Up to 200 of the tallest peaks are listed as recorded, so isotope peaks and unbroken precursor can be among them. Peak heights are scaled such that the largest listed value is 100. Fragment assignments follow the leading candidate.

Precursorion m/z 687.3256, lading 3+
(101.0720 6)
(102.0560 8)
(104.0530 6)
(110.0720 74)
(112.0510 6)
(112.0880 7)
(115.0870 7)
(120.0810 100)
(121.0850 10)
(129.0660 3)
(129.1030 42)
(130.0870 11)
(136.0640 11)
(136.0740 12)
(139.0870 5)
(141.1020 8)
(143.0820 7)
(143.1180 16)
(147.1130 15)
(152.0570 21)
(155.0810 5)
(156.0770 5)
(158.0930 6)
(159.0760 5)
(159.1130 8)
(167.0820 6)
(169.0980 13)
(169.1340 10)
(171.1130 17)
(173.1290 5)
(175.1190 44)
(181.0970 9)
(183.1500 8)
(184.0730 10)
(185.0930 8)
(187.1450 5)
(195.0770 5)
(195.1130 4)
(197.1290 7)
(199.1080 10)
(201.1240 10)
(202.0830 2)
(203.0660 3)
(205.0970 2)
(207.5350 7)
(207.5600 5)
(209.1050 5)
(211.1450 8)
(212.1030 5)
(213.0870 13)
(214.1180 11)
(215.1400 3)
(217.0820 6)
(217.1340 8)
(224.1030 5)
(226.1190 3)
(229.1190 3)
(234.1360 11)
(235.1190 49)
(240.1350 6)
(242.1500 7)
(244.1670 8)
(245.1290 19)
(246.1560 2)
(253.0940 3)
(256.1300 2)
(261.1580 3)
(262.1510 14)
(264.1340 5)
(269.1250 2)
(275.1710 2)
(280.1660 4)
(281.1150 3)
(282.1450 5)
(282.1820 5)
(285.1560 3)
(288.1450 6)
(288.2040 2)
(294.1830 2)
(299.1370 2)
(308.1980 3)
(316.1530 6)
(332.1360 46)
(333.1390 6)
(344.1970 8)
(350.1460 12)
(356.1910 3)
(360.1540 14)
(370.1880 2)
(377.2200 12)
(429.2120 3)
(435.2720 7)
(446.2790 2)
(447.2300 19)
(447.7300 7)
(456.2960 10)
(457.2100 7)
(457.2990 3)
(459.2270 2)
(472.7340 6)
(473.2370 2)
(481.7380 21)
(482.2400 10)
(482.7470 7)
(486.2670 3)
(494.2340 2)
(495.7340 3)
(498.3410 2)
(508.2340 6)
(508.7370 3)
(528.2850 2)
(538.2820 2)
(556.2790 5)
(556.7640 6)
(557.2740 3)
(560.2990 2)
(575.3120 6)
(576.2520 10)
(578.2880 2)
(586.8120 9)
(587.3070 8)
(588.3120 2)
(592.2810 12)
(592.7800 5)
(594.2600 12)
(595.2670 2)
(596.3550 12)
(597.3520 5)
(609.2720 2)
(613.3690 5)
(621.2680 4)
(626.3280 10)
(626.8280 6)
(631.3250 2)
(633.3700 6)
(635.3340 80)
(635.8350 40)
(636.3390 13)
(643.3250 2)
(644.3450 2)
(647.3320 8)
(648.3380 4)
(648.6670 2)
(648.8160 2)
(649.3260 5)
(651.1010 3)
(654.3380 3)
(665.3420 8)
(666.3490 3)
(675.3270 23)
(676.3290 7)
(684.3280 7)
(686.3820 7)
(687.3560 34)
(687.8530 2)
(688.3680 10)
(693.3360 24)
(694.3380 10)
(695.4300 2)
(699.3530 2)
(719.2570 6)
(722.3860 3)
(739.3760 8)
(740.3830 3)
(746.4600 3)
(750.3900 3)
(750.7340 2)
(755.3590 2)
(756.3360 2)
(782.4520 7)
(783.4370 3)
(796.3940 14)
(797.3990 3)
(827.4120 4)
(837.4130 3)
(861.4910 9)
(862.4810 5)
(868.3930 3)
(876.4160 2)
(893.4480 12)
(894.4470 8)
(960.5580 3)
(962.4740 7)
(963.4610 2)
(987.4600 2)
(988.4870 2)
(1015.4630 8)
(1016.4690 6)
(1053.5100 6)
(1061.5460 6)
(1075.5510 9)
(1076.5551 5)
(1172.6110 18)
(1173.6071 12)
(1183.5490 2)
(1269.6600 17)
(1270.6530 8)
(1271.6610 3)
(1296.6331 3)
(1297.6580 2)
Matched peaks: Imm-E at 102.0560, Imm-H at 110.0720, Imm-R-NH3 at 112.0880, Imm-F at 120.0810, Imm-F isotope at 121.0850, Imm-Y at 136.0740, int(PG) at 155.0810, y1-NH3 at 158.0930, int(VP-CO) at 169.1340, y1 at 175.1190, int(PL-CO) at 183.1500, int(GGS-H2O) at 184.0730, int(PD-CO) at 185.0930, int(PP) at 195.1130, int(VP) at 197.1290, int(GGS) at 202.0830, int(PL) at 211.1450, int(PGG) at 212.1030, int(PD) at 213.0870, int(PF-CO) at 217.1340, b4²⁺ at 224.1030, b2 at 235.1190, int(PF) at 245.1290, int(VPP) at 294.1830, int(PGGS) at 299.1370, int(PPL) at 308.1980, b3-H2O at 332.1360, b3-H2O isotope at 333.1390, int(PFV) at 344.1970, b3 at 350.1460, int(DPF) at 360.1540, y6²⁺ at 370.1880, y8²⁺ at 447.2300, y8²⁺ isotope at 447.7300, int(PDPF) at 457.2100, int(DPFV) at 459.2270, y9-H3PO4²⁺ at 481.7380, y9-H3PO4²⁺ isotope at 482.2400, y10-H3PO4²⁺ at 538.2820, int(PDPFV) at 556.2790, b5-H2O at 576.2520, y4-NH3 at 578.2880, y11-H3PO4²⁺ at 586.8120, y12-H3PO4²⁺ at 635.3340, y12-H3PO4²⁺ isotope at 635.8350, y12-H3PO4²⁺ 2nd isotope at 636.3390, a6 at 665.3420, a6 isotope at 666.3490, b6-H2O at 675.3270, b6-H2O isotope at 676.3290, y12²⁺ at 684.3280, b6 at 693.3360, b6 isotope at 694.3380, y6 at 739.3760, y6 isotope at 740.3830, y7 at 796.3940, y7 isotope at 797.3990, y8-NH3 at 876.4160, y8 at 893.4480, y8 isotope at 894.4470, y9-H3PO4 at 962.4740, y10-H3PO4 at 1075.5510, y10-H3PO4 isotope at 1076.5551, y11-H3PO4 at 1172.6110, y11-H3PO4 isotope at 1173.6071, y12-H3PO4 at 1269.6600, y12-H3PO4 isotope at 1270.6530, y12-H3PO4 2nd isotope at 1271.6610
Rank 1: HPDPFVPPLS(ph)PGGSKYER
Probability correct: 99%
PTMs: phosphorylation on S10 | Theoretical neutral mass: 2058.9564 Da | Precursor mass error: -0.7 ppm | Explained intensity: 55% | Backbone bonds with an ion: 8 of 17 | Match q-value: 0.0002 | Protein: NADH dehydrogenase [ubiquinone] 1 beta subcomplex subunit 9 (NCU11258, A7UWA6) | Protein positions: 67-84 | Observed mass: 2058.955 Da

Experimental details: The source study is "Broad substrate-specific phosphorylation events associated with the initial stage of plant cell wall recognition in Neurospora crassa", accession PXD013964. The biological source of the sample is Neurospora crassa. Sample details: strain: FGSC 2489; genotype: wild type; medium: Vogel's salts, pre-grown on 2% sucrose; treatment: cellobiose; dose: 0.5%; time: 2 minute; extract: IMAC phosphopeptide enrichment. The digest was prepared with trypsin. The instrument used was Q Exactive.